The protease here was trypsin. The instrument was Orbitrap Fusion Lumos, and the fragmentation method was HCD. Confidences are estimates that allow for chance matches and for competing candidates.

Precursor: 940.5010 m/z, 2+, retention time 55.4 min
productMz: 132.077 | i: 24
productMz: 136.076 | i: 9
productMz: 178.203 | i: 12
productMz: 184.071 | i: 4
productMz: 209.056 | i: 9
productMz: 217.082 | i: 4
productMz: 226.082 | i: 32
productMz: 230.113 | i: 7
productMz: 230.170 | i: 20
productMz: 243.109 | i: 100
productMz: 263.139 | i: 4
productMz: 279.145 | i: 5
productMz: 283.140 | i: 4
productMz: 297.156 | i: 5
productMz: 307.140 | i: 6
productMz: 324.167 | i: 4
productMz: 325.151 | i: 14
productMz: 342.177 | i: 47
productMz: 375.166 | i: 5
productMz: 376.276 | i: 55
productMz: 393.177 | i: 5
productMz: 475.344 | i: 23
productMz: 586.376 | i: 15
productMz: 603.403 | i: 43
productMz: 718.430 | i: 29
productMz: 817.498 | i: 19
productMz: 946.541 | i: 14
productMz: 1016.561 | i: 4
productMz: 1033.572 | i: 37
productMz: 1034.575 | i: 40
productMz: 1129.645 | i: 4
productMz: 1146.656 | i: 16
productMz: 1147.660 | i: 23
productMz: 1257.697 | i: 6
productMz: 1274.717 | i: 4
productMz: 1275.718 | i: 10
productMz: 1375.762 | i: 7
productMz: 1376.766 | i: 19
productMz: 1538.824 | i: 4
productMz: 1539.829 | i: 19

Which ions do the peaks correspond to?
- Imm-Y, 136.076
- SE internal, 217.082
- b2-NH3, 226.082
- TQ internal, 230.113
- cleaved tag, 230.170
- b2, 243.109
- VY internal, 263.139
- b3-H2O, 324.167
- b3-NH3, 325.151
- b3, 342.177
- YTQ-H2O internal, 375.166
- y1, 376.276
- YTQ internal, 393.177
- y2, 475.344
- y3-NH3, 586.376
- y3, 603.403
- y4, 718.430
- y5, 817.498
- y6, 946.541
- y7, 1033.572
- y7 M+1, 1034.575
- y8, 1146.656
- y8 M+1, 1147.660
- y9-NH3, 1257.697
- y9, 1274.717
- y10, 1375.762
- y11, 1538.824

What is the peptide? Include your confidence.
NQVYTQLSEVDQVK(+229.16)
Est. probability: 99%